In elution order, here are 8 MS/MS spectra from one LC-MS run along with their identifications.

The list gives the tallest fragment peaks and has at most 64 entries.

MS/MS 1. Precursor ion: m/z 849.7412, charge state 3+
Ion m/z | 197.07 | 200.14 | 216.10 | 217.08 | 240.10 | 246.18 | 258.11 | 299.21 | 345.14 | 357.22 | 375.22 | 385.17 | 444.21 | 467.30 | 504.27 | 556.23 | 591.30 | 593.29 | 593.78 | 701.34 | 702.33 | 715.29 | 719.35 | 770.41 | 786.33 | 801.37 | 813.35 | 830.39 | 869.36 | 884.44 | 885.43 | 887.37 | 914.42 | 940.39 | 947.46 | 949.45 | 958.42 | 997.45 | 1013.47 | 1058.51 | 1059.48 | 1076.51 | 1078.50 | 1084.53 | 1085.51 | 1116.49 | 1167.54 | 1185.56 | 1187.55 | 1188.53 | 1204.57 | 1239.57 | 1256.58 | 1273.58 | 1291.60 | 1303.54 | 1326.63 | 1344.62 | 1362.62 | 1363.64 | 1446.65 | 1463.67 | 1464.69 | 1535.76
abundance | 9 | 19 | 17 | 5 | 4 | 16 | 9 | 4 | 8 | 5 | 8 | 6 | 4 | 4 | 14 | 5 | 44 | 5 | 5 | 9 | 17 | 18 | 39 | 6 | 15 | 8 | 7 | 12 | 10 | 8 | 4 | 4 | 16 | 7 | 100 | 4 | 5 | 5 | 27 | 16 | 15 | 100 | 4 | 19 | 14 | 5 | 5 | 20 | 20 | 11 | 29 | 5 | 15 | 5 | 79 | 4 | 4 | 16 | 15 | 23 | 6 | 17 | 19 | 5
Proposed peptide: VAKPASESNEATASQEVEQSEEVK [99%]
Share of listed intensity explained: 79%
From protein: dolichyl-phosphate-mannose--protein mannosyltransferase (SMACR_06805, A0A8S8ZM15)
Residues whose order the peaks leave open: V1-K3, P4-A5, E7-S8, V17-E18, V23-K24
Assigned peaks: 200.14: int(AK) | 216.10: int(SQ) | 217.08: int(SE) | 240.10: int(QE-H2O) | 246.18: y2 | 258.11: int(QE) | 299.21: b3 | 345.14: int(SQE) | 357.22: y3-H2O | 375.22: y3 | 385.17: int(PASE) | 444.21: int(SQEV) | 467.30: b5 | 504.27: y4 | 591.30: y5 | 593.29: b12^2 | 593.78: y10-H2O^2 | 701.34: y6-H2O | 702.33: y6-NH3 | 719.35: y6 | 770.41: b8 | 830.39: y7-H2O | 884.44: b9 | 947.46: y8 | 997.45: y18^2 | 1013.47: b10 | 1058.51: y9-H2O | 1059.48: y9-NH3 | 1076.51: y9 | 1078.50: b21-NH3^2 | 1084.53: b11 | 1116.49: y21-NH3^2 | 1167.54: b12-H2O | 1185.56: b12 | 1187.55: y10-NH3 | 1204.57: y10 | 1239.57: b13-NH3 | 1273.58: y11-H2O | 1291.60: y11 | 1326.63: b14-NH3 | 1344.62: y12-H2O | 1362.62: y12 | 1446.65: y13-NH3 | 1463.67: y13

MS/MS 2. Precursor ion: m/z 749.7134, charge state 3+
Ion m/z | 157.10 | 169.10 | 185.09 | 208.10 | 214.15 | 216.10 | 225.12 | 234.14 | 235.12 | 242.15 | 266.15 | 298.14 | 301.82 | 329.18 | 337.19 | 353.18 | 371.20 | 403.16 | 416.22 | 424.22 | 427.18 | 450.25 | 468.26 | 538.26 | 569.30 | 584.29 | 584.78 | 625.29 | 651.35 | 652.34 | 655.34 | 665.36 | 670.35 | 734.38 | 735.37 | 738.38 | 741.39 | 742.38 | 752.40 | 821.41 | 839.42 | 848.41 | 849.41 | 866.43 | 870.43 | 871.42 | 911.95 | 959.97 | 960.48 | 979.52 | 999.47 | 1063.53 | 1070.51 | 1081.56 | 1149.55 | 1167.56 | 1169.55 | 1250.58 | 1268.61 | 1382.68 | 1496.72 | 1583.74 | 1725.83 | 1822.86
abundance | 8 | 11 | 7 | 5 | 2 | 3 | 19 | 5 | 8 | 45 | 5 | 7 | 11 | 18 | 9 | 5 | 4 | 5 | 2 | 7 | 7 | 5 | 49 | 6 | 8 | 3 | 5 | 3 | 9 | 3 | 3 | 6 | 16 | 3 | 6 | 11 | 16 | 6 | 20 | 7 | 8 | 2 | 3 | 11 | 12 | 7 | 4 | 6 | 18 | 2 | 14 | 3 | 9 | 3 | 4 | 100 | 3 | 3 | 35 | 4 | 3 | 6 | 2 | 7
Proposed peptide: LQSPPAASNITPAEEATTPHSK [99%]
Share of listed intensity explained: 80%
From protein: Uncharacterized protein (SMACR_00183, A0A8S9A7U9)
Residues whose order the peaks leave open: L1-Q2, P4-A7, S21-K22
Assigned peaks: 157.10: int(SP-CO) | 169.10: int(PA) | 185.09: int(SP) | 214.15: a2 | 216.10: int(QS) | 225.12: b2-NH3 | 234.14: y2 | 235.12: int(PH) | 242.15: b2 | 266.15: int(PPA) | 298.14: int(PAE) | 329.18: b3 | 337.19: int(PPAA) | 353.18: int(SPPA) | 371.20: y3 | 416.22: int(SNIT) | 424.22: int(PPAAS) | 427.18: int(PAEE) | 450.25: y4-H2O | 468.26: y4 | 538.26: int(PPAASN) | 569.30: y5 | 584.29: y11^2 | 652.34: y6-H2O | 665.36: b7 | 670.35: y6 | 734.38: b8-H2O | 735.37: b8-NH3 | 741.39: y7 | 752.40: b8 | 848.41: b9-H2O | 849.41: b9-NH3 | 866.43: b9 | 870.43: y8 | 959.97: y19^2 | 979.52: b10 | 999.47: y9 | 1063.53: b11-NH3 | 1070.51: y10 | 1149.55: y11-H2O | 1167.56: y11 | 1250.58: y12-H2O | 1268.61: y12

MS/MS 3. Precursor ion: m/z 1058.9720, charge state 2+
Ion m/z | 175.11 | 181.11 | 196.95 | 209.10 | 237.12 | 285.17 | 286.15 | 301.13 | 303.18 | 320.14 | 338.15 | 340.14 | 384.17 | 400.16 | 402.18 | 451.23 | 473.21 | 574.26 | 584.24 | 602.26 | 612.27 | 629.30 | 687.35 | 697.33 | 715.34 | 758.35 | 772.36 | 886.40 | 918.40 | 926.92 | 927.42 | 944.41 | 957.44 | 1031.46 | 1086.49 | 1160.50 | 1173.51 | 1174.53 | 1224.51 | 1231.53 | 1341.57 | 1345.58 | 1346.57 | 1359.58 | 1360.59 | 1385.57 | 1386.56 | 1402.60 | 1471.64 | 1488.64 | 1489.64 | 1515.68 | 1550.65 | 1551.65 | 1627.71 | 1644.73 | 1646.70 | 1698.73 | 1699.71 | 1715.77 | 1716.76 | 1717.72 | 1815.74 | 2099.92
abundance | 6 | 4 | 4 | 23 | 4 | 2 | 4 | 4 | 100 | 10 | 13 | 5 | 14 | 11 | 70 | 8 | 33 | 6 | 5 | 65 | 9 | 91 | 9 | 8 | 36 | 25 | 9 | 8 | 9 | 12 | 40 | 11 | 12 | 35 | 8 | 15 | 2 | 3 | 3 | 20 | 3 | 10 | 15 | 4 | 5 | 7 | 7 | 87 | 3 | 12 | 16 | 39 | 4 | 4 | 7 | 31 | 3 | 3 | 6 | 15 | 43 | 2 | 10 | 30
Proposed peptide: TYHAEIGNAESWEPNDQR [99%]
Share of listed intensity explained: 84%
From protein: S-adenosyl-L-methionine-dependent methyltransferase (SMACR_12884, A0A8S8ZBU3)
Residues whose order the peaks leave open: T1-Y2, P14-N15, Q17-R18
Assigned peaks: 181.11: int(HA-CO) | 209.10: int(HA) | 237.12: a2 | 285.17: y2-H2O | 286.15: y2-NH3 | 301.13: int(YH) | 303.18: y2 | 320.14: int(HAE-H2O) | 338.15: int(HAE) | 384.17: b3-H2O | 402.18: b3 | 451.23: int(HAEI) | 473.21: b4 | 574.26: a5 | 584.24: b5-H2O | 602.26: b5 | 612.27: y5-NH3 | 629.30: y5 | 687.35: a6 | 697.33: b6-H2O | 715.34: b6 | 758.35: y6 | 772.36: b7 | 886.40: b8 | 918.40: y16-NH3^2 | 926.92: y16^2 | 944.41: y7 | 957.44: b9 | 1031.46: y8 | 1086.49: b10 | 1160.50: y9 | 1173.51: b11 | 1174.53: b11 isotope | 1231.53: y10 | 1341.57: b12-H2O | 1345.58: y11 | 1359.58: b12 | 1360.59: b12 isotope | 1385.57: y12-NH3 | 1386.56: y12-NH3 isotope | 1402.60: y12 | 1471.64: b13-NH3 | 1488.64: b13 | 1489.64: b13 isotope | 1515.68: y13 | 1627.71: y14-NH3 | 1644.73: y14 | 1698.73: y15-NH3 | 1699.71: b15 | 1715.77: y15

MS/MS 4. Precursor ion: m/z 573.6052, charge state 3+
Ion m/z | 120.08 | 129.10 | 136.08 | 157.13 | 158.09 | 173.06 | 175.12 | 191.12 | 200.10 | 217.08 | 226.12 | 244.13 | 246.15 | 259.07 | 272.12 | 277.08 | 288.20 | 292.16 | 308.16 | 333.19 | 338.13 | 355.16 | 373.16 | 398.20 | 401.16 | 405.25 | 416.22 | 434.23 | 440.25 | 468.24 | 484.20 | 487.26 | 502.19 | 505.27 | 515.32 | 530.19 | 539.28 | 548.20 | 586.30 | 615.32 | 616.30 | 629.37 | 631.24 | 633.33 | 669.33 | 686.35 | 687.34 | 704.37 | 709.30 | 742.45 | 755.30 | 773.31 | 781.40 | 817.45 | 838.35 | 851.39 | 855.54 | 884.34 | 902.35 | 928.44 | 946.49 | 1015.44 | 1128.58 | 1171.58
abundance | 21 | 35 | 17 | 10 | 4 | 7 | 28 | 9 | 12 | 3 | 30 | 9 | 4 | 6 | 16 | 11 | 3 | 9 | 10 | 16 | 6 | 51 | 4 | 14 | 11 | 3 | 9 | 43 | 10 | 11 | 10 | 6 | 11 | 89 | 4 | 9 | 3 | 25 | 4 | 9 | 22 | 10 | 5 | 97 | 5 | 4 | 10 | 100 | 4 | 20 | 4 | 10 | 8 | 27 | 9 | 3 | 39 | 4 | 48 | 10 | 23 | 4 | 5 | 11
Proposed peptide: DGVEM(+15.99)PQEIAQATSAR [99%]
Share of listed intensity explained: 74%
From protein: Phosphoribosylaminoimidazole-succinocarboxamide synthase (SMACR_02892, A0A8S8ZIL8)
Residues whose order the peaks leave open: D1-G2, P6-Q7
Assigned peaks: 158.09: y1-NH3 | 173.06: b2 | 175.12: y1 | 200.10: int(AQ) | 226.12: int(PQ) | 244.13: a3 | 246.15: y2 | 259.07: int(EM(+15.99)-H2O) | 272.12: b3 | 277.08: int(EM(+15.99)) | 308.16: y6-H2O^2 | 333.19: y3 | 355.16: int(PQE) | 373.16: int(M(+15.99)PQ) | 401.16: b4 | 416.22: y4-H2O | 434.23: y4 | 468.24: int(PQEI) | 487.26: y5-H2O | 502.19: int(EM(+15.99)PQ) | 505.27: y5 | 530.19: b5-H2O | 539.28: int(PQEIA) | 548.20: b5 | 586.30: y11^2 | 615.32: y6-H2O | 616.30: y6-NH3 | 633.33: y6 | 686.35: y7-H2O | 687.34: y7-NH3 | 704.37: y7 | 755.30: b7-H2O | 773.31: b7 | 817.45: y8 | 838.35: b8-CH4SO | 884.34: b8-H2O | 902.35: b8 | 946.49: y9 | 1015.44: b9
Looks chimeric with: YKLLNGLAVR [z=2] - 292.16: b2 | 405.25: b3 | 629.37: y6 | 742.45: y7 | 855.54: y8

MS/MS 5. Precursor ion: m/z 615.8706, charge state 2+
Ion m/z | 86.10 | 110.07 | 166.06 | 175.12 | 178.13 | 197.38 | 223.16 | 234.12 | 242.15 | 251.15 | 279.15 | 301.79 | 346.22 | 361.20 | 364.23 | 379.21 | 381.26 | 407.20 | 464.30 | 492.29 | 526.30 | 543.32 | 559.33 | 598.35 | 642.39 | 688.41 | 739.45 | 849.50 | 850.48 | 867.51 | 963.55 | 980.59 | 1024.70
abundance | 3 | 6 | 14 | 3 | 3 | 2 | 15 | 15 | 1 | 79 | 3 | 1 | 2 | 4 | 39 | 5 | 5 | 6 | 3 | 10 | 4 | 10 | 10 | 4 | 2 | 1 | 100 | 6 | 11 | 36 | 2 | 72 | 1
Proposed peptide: LHLQPVPGITR [99%]
Share of listed intensity explained: 87%
From protein: Nascent polypeptide-associated complex subunit alpha (SMACR_01320, A0A8S8ZSP6)
Residues whose order the peaks leave open: P7-T10
Assigned peaks: 86.10: imm. L/I | 110.07: imm. H | 175.12: y1 | 223.16: a2 | 242.15: int(LQ) | 251.15: b2 | 346.22: b3-H2O | 364.23: b3 | 379.21: int(HLQ) | 464.30: a4 | 492.29: b4 | 526.30: y5-NH3 | 543.32: y5 | 559.33: y10^2 | 642.39: y6 | 739.45: y7 | 849.50: y8-H2O | 850.48: y8-NH3 | 867.51: y8 | 980.59: y9

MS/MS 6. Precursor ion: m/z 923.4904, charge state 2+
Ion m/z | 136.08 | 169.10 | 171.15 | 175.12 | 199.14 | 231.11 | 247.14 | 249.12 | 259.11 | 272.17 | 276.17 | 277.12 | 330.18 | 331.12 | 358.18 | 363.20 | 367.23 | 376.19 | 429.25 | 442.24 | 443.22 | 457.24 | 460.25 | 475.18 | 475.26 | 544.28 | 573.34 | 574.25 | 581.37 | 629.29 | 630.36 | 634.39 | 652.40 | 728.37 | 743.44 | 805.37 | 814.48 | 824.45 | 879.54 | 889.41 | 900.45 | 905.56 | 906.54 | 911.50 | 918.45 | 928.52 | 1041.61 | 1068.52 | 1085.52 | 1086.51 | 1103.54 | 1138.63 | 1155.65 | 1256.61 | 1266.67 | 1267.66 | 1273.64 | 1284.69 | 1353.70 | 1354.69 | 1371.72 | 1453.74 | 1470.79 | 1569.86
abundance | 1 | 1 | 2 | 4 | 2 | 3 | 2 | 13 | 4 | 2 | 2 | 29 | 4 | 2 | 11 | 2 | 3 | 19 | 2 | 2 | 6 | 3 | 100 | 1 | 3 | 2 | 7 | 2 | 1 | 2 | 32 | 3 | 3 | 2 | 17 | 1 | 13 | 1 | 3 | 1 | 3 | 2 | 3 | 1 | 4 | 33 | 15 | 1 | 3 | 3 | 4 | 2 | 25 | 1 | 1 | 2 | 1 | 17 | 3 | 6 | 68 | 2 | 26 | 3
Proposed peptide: EFVVSENLNALGIPSTR [99%]
Share of listed intensity explained: 92%
From protein: Selenoprotein O (SMACR_02439, A0A8S8ZS85)
Residues whose order the peaks leave open: E1-F2
Assigned peaks: 171.15: int(VV-CO) | 175.12: y1 | 199.14: int(VV) | 247.14: int(FV) | 249.12: a2 | 259.11: b2-H2O | 276.17: y2 | 277.12: b2 | 331.12: int(SEN) | 358.18: b3-H2O | 363.20: y3 | 376.19: b3 | 442.24: y4-H2O | 443.22: y4-NH3 | 457.24: b4-H2O | 460.25: y4 | 475.26: b4 | 544.28: b5-H2O | 573.34: y5 | 630.36: y6 | 743.44: y7 | 805.37: b7 | 814.48: y8 | 900.45: b8-H2O | 911.50: y9-NH3 | 918.45: b8 | 928.52: y9 | 1041.61: y10 | 1085.52: b10-H2O | 1086.51: b10-NH3 | 1103.54: b10 | 1138.63: y11-NH3 | 1155.65: y11 | 1256.61: b12-NH3 | 1266.67: y12-H2O | 1267.66: y12-NH3 | 1273.64: b12 | 1284.69: y12 | 1353.70: y13-H2O | 1354.69: y13-NH3 | 1371.72: y13 | 1470.79: y14 | 1569.86: y15

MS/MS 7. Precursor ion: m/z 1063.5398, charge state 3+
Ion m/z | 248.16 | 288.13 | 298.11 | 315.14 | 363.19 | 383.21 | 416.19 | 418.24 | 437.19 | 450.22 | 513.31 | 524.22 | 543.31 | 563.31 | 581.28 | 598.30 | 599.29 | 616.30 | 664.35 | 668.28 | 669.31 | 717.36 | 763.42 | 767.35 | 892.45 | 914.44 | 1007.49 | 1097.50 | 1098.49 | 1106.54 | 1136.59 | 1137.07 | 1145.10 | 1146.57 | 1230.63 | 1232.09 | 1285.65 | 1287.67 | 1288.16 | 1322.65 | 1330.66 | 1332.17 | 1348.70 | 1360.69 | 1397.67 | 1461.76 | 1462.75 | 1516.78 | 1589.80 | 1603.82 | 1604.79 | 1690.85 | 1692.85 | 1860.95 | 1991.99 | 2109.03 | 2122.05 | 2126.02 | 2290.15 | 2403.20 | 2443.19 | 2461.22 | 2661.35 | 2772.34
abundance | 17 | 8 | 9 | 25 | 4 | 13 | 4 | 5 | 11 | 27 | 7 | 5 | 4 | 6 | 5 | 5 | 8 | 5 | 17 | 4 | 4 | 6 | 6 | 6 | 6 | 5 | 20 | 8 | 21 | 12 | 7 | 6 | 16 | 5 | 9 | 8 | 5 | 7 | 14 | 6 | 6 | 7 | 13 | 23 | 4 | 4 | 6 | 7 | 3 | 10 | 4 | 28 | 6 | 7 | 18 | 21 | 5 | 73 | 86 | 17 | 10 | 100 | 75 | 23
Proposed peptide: LTWQSIGNPAEMGITQLNKVDEVTISDTK [99%]
Share of listed intensity explained: 29%
From protein: Uncharacterized protein (SMACR_05542, A0A8S9A1P9)
Residues whose order the peaks leave open: L1-Q4, P9-I14, T15-Q16, N18-K19, T28-K29
Assigned peaks: 248.16: y2 | 363.19: y3 | 383.21: b3-H2O | 416.19: int(TWQ) | 450.22: y4 | 563.31: y5 | 598.30: b5-H2O | 599.29: b5-NH3 | 616.30: b5 | 664.35: y6 | 763.42: y7 | 892.45: y8 | 1007.49: y9 | 1106.54: y10 | 1136.59: y21-NH3^2 | 1145.10: y21^2 | 1230.63: y23^2 | 1330.66: y25^2 | 1348.70: y12 | 1461.76: y13 | 1462.75: b27-NH3^2 | 1690.85: y15 | 2403.20: y22 | 2443.19: y23-NH3

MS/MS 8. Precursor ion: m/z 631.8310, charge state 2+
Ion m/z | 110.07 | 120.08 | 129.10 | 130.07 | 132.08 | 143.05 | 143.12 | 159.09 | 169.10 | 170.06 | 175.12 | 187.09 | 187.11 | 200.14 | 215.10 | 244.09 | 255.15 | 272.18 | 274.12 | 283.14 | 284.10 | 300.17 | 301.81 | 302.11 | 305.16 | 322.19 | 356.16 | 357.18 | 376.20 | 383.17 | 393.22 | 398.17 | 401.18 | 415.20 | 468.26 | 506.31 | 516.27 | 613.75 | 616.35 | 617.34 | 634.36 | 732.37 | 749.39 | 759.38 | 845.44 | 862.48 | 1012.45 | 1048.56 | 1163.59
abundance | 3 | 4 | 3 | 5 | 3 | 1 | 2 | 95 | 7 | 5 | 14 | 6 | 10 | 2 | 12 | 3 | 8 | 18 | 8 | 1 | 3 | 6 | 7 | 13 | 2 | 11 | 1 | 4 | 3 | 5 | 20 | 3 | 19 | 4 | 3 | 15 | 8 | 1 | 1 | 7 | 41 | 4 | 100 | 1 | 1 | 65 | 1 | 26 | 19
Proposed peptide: VDWLDQLAFR [99%]
Share of listed intensity explained: 89%
From protein: Phosphatidylinositol 3-kinase VPS34 (SMACR_01337, A0A8S8ZUY5)
Residues whose order the peaks leave open: none
Assigned peaks: 120.08: imm. F | 159.09: imm. W | 175.12: y1 | 187.11: a2 | 215.10: b2 | 244.09: int(DQ) | 272.18: int(WL-CO) | 274.12: int(DW-CO) | 300.17: int(WL) | 302.11: int(DW) | 305.16: y2-NH3 | 322.19: y2 | 357.18: int(LDQ) | 376.20: y3-NH3 | 383.17: b3-H2O | 393.22: y3 | 401.18: b3 | 415.20: int(DWL) | 506.31: y4 | 516.27: y8-NH3^2 | 617.34: y5-NH3 | 634.36: y5 | 732.37: y6-NH3 | 749.39: y6 | 845.44: y7-NH3 | 862.48: y7 | 1048.56: y8 | 1163.59: y9

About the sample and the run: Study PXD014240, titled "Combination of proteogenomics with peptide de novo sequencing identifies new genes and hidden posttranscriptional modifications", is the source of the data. Material from Sordaria macrospora was analysed. Sample details: strain: R19027 (wild type); genotype: wild type; genome: PRJNA391581; material: mycelium; time: 7 days; medium: BMM liquid medium; method: trypsin digestion, pH 8. Peptides were produced with trypsin as the protease.